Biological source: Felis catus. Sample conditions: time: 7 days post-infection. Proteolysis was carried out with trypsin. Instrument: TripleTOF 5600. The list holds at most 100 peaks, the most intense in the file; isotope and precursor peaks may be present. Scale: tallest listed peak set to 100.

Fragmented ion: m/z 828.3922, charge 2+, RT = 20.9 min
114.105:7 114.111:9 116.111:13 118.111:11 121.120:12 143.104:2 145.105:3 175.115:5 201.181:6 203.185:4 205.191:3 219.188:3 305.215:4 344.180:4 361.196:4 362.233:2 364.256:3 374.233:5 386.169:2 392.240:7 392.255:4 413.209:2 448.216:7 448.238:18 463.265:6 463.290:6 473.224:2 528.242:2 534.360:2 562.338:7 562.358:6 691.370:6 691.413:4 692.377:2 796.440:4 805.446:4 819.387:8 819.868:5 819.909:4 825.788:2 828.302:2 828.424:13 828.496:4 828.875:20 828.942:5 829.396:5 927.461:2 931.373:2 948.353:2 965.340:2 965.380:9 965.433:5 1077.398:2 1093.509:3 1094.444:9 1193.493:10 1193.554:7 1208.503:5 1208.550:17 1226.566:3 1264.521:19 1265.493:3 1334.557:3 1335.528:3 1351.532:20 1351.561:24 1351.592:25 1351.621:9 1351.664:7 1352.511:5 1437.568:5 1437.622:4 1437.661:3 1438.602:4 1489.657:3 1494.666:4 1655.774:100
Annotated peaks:
175.115  y1+ +R
361.196  y2+ +W
448.238  y3+ +S
965.380  y7+
1094.444  y8+ +E
1193.493  y9+ +V
1264.521  y10+ +A
392.240  b1+ +[iTRAQ8plex]-S
463.290  b2+ +A
562.358  b3+ +V
805.446  b5+ +EN
1093.509  b7+ +C[Carbamidomethyl]Q
1208.550  b8+ +D
948.353  y7-NH3+
1077.398  y8-NH3+
364.256  a1+
534.360  a3+
819.387  parent-H2O++
819.868  parent-NH3++
1655.774  parent+
114.105  reporter
114.111  reporter
116.111  reporter
118.111  reporter
121.120  reporter
Match: [iTRAQ8plex]-SAVENC[Carbamidomethyl]QDSWR
Conf.: 99%
Monoisotopic mass: 1654.7676 Da
Bond coverage: 9 of 10
Source protein: 6-phosphogluconate dehydrogenase, decarboxylating (PGD, A0ABI8A0Y7)
Protein's organism: Felis catus
Order taken from the database: C6-Q7